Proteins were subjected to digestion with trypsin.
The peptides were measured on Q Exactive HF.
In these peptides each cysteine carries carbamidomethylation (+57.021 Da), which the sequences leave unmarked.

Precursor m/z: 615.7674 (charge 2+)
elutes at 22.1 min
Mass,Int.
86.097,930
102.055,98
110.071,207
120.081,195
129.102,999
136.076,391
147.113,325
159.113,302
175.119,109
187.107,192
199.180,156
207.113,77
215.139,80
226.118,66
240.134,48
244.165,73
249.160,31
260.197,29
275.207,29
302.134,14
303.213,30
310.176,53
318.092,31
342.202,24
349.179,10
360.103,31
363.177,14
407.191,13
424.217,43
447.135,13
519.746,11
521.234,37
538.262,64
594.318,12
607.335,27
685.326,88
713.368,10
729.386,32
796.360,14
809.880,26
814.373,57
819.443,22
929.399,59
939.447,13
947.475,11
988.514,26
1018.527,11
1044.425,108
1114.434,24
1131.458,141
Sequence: VSDDEFNNYK
Conf.: firm
PTMs: none
Theoretical neutral mass: 1229.5200 Da
Matched intensity: 61%
Backbone bonds with an ion: 9 of 9
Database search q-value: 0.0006
Precursor neutral mass: 1229.520 Da
Ion assignments: 147.113 [y1], 310.176 [y2], 424.217 [y3], 538.262 [y4], 685.326 [y5], 814.373 [y6], 929.399 [y7], 1044.425 [y8], 1131.458 [y9], 187.107 [b2], 302.134 [b3], 129.102 [y1-H2O], 407.191 [y3-NH3], 521.234 [y4-NH3], 796.360 [y6-H2O], 1114.434 [y9-NH3], 159.113 [a2], 318.092 [int SDD], 360.103 [int DDE], 447.135 [int SDDE], 102.055 [immonium E], 120.081 [immonium F], 136.076 [immonium Y]